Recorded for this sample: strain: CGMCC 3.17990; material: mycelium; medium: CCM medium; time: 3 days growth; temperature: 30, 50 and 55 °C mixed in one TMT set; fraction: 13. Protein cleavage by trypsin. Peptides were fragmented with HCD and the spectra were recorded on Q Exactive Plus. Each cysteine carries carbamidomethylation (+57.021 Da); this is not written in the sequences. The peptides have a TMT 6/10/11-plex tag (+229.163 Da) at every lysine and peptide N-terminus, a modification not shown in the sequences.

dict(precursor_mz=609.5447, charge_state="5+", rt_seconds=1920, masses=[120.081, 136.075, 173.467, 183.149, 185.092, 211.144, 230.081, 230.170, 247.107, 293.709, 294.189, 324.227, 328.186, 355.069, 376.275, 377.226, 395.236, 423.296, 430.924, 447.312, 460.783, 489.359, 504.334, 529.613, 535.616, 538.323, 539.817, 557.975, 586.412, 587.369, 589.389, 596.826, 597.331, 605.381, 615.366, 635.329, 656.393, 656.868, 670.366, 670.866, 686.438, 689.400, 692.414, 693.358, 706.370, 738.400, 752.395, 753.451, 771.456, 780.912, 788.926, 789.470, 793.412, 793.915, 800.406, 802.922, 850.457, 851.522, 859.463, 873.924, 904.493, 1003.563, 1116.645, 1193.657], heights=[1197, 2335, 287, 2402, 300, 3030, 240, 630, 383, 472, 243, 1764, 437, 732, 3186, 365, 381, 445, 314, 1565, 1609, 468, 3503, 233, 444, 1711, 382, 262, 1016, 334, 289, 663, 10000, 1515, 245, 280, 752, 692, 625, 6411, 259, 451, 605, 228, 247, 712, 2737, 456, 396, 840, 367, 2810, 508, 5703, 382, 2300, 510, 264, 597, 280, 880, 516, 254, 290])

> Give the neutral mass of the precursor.
Neutral mass = 5 × (m/z − 1.00728) = 3042.687 Da.

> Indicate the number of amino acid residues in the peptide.
The peptide is 22 residues long.

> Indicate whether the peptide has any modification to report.
No, nothing to report.

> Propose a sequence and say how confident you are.
1. KFADGTDFYTLPIIVDPSTGAK	0.99

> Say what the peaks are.
F immonium at 120.081, Y immonium at 136.075, LP-CO internal at 183.149, PS internal at 185.092, LP internal at 211.144, intact tag at 230.170, y(4)-H2O++ at 294.189, LPI internal at 324.227, IVD internal at 328.186, y(1) at 376.275, y(6)++ at 395.236, PIIV internal at 423.296, y(2) at 447.312, b(4)++ at 460.783, y(3) at 504.334, PIIVD internal at 538.323, b(6)++ at 539.817, y(4)-H2O at 587.369, b(7)++ at 597.331, y(4) at 605.381, y(10)++ at 615.366, b(8)++ at 670.866, y(5) at 692.414, b(9)++ at 752.395, y(6)-H2O at 771.456, y(6) at 789.470, b(10)-H2O++ at 793.915, b(10)++ at 802.922, b(11)-H2O++ at 850.457, b(11)++ at 859.463, y(7) at 904.493, y(8) at 1003.563, y(9) at 1116.645, b(7) at 1193.657